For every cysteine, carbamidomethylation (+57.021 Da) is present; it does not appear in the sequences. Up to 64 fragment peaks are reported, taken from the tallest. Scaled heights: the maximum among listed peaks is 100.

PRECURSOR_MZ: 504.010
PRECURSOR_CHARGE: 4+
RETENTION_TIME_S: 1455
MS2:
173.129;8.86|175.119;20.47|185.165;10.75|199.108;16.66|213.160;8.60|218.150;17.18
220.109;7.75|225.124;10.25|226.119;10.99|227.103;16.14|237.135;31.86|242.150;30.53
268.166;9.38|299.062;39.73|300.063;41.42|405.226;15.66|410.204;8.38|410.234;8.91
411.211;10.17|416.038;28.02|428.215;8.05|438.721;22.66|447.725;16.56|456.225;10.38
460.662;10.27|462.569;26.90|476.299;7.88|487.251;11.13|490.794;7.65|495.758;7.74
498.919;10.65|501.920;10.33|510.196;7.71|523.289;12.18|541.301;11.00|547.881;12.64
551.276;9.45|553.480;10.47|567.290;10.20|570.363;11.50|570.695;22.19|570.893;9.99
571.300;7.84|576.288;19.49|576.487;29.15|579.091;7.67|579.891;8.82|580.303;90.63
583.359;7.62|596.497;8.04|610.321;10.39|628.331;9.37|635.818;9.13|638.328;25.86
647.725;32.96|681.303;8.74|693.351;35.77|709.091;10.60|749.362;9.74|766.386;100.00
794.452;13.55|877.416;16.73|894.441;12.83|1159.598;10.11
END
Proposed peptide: APTASLSPEPQDSKDDVKK [fairly confident]
Elemental formula: C85H141N23O33; Backbone bonds with an ion: 5 of 18; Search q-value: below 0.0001; Residues the ladder does not order: A1-S5, P8-E9, P10-D12, S13-K19
Marked peaks:
- y10 2+, 580.303
- y12 2+, 693.351
- a3, 242.150
- y12 3+, 462.569
- b6-H2O, 523.289
- b6, 541.301
- b7-H2O, 610.321
- y10, 1159.598
- b7, 628.331
- y11-H2O 2+, 635.818
- y7 2+, 410.234
- b5-H2O, 410.204
- b5, 428.215
- y10-H2O 2+, 571.300

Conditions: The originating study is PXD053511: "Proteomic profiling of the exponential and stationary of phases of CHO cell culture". Organism of origin: Cricetulus griseus. Recorded for this sample: strain: CHO-K1GS (non-antibody producing); material: cell pellet; medium: CD FortiCHO with 4 mM L-glutamine; treatment: cycloheximide before harvest; dose: 100 µg/ml for 5 min; time: 96 h (exponential phase). Protease: trypsin. The instrument was Orbitrap Eclipse, and the fragmentation method was HCD.